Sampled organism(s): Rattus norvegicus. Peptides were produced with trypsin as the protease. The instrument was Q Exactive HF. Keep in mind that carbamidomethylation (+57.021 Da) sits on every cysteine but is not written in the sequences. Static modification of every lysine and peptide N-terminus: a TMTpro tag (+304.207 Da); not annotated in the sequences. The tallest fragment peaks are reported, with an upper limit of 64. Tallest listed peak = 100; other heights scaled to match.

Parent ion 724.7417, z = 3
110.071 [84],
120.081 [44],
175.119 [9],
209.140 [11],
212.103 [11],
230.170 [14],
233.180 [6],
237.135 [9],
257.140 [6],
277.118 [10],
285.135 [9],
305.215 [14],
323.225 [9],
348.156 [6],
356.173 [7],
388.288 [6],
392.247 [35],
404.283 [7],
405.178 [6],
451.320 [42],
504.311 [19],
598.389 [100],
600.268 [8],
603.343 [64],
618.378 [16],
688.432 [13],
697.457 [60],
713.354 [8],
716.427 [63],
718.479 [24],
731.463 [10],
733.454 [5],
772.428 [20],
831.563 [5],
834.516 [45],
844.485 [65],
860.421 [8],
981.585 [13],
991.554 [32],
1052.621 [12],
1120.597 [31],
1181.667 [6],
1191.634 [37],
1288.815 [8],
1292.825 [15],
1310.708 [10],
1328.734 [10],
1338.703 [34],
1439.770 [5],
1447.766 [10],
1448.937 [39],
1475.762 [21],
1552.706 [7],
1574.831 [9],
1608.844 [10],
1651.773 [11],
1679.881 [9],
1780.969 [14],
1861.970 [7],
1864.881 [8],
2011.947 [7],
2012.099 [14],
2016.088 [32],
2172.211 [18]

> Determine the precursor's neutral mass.
With 1.00728 as the proton mass, (m/z − 1.00728) × 3 = 2171.203 Da.

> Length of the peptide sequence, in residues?
Residue count: 13.

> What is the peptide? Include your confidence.
SPNIQFEAFHVFK
How sure: high, 99%
Runners-up: none

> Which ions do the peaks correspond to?
110.071,immonium H
120.081,immonium F
209.140,internal HV-CO
212.103,internal PN
237.135,internal HV
257.140,internal FH-CO
277.118,internal FE
285.135,internal FH
305.215,tag ion
348.156,internal FEA
356.173,internal AFH
392.247,b1
405.178,internal QFE
451.320,y1
598.389,y2
603.343,b3
688.432,a4
697.457,y3
716.427,b4
834.516,y4
844.485,b5
981.585,y5
991.554,b6
1052.621,y6
1120.597,b7
1181.667,y7
1191.634,b8
1310.708,a9
1328.734,y8
1338.703,b9
1439.770,y9-NH3
1447.766,a10
1475.762,b10
1574.831,b11
1780.969,y12
2172.211,p

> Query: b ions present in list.
b1, b3, b4, b5, b6, b7, b8, b9, b10 and b11.

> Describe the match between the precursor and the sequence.
The m/z should be 724.7414 in theory, so the error is +0.4 ppm.

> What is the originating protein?
Calcium binding protein 39-like (Cab39l, F7FIZ4), residues 266 to 278; the same sequence is also encoded elsewhere (other genes: 1).

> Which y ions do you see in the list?
y1, y2, y3, y4, y5, y6, y7, y8 and y12.